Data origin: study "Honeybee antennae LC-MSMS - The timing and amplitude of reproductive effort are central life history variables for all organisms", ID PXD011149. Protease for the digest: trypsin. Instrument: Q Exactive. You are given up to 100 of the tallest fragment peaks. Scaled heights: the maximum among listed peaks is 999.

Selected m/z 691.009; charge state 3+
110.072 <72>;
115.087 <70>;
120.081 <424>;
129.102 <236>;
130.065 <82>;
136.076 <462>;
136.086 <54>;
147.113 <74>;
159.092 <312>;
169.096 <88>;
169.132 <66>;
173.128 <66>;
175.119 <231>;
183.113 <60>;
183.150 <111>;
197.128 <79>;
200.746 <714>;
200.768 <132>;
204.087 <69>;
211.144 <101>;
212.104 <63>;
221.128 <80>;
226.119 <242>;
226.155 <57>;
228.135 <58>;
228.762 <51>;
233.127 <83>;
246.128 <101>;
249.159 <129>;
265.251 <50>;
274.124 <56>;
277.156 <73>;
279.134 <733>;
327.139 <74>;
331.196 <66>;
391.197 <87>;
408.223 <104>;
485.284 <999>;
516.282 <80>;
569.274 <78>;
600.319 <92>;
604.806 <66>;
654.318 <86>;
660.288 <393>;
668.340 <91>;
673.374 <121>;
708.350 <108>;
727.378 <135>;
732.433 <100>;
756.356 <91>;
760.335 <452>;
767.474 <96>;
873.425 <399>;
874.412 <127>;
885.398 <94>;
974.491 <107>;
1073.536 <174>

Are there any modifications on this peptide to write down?
Reportable modification: yes; carbamidomethylation on C1 and carbamidomethylation on C12.

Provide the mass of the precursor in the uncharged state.
It is 2070.005 Da, since (m/z − 1.00728) × 3 gives that value.

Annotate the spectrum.
175.12 is y1 | 485.28 is y4 | 600.32 is y5 | 760.34 is y6 | 873.43 is y7 | 1073.54 is y9 | 274.12 is b2 | 660.29 is b5 | 885.40 is b7 | 246.13 is a2 | 159.09 is W immonium

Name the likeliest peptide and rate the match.
C[Carbamidomethyl]IEWAPQLSILC[Carbamidomethyl]DPNVR
Confidence: 0.99

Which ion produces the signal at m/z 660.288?
m/z 660.288 represents b5, namely the first 5 residues (CIEWA), charge 1+.